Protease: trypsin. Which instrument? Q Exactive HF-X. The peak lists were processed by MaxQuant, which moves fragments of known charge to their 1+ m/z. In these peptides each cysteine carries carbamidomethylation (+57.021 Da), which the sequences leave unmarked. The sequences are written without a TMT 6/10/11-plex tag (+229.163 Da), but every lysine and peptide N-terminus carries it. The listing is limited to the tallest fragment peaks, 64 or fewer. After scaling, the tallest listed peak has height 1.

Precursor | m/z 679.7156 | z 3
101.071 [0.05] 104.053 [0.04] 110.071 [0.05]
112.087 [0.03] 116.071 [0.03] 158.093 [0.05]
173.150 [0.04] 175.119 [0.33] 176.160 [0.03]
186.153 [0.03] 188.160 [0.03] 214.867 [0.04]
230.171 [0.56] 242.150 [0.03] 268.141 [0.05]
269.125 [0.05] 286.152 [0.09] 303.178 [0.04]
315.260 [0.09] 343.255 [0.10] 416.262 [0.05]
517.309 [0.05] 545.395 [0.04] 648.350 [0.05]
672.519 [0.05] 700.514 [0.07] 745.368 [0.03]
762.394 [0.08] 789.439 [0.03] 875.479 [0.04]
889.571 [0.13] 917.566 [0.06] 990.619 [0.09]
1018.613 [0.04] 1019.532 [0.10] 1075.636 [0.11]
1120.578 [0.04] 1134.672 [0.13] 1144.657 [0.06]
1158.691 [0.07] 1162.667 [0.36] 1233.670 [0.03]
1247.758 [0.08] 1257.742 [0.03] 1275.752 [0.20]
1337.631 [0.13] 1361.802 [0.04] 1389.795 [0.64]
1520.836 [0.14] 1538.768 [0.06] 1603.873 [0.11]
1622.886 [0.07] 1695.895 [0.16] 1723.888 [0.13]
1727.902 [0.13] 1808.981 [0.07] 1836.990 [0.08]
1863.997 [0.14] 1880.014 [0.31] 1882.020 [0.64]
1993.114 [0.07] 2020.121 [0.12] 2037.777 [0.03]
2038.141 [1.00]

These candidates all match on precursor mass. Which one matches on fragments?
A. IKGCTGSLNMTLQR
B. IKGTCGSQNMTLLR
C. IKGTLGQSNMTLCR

A, i.e. IKGCTGSLNMTLQR. Matched ions (b and y): 19 for A, 9 for B and 4 for C.

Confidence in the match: confident, 99%
Matched peaks:
101.071,Imm-Q
104.053,Imm-M
112.087,Imm-R-NH3
158.093,y1-NH3
175.119,y1
230.171,cleaved tag
242.150,LQ internal
286.152,y2-NH3
303.178,y2
315.260,a1
343.255,b1
416.262,y3
517.309,y4
648.350,y5
672.519,a2
700.514,b2
745.368,y6-NH3
762.394,y6
875.479,y7
889.571,a4
917.566,b4
990.619,a5
1018.613,b5
1019.532,y9
1075.636,b6
1120.578,y10
1134.672,a7
1144.657,b7-H2O
1162.667,b7
1247.758,a8
1257.742,b8-H2O
1275.752,b8
1337.631,y12
1361.802,a9
1389.795,b9
1520.836,b10
1603.873,b11-H2O